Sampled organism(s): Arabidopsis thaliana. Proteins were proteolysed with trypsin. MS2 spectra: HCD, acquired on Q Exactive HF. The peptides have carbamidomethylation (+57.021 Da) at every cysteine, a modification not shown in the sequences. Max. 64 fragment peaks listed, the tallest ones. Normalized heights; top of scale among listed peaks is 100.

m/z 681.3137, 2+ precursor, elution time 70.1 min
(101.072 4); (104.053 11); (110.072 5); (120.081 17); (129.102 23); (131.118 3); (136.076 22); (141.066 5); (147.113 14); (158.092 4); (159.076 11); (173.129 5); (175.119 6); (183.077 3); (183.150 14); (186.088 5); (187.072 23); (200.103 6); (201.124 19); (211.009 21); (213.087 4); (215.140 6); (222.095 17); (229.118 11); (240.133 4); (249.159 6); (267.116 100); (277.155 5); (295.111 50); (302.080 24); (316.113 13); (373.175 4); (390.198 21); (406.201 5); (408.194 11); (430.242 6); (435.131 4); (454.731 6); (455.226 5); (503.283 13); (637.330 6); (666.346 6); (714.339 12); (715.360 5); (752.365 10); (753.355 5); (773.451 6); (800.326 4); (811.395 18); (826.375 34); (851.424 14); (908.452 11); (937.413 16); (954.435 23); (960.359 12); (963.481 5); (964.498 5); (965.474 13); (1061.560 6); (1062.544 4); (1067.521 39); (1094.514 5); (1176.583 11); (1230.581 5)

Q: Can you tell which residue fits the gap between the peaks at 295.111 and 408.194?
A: Spacing 113.083 -> leucine or isoleucine (L/I), residue mass 113.084.

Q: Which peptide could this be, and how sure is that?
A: MYLQCYINEK (confidence 0.99)

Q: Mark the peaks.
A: 267.116 = a2; 295.111 = b2; 1067.521 = y8; 826.375 = y6; 129.102 = y1-H2O; 954.435 = y7; 136.076 = immonium Y; 390.198 = y3; 937.413 = y7-NH3; 147.113 = y1; 503.283 = y4; 104.053 = immonium M; 408.194 = b3; 249.159 = internal-YL-CO; 666.346 = y5; 277.155 = internal-YL; 1230.581 = y9; 373.175 = y3-NH3; 101.072 = immonium Q
Probably co-isolated: GEEVISMTVEGPPPPEESR (3+, m/z 680.66): 175.119 = y1; 187.072 = b2; 316.113 = b3; 714.339 = y6; 811.395 = y7; 908.452 = y8; 965.474 = y9; 1094.514 = y10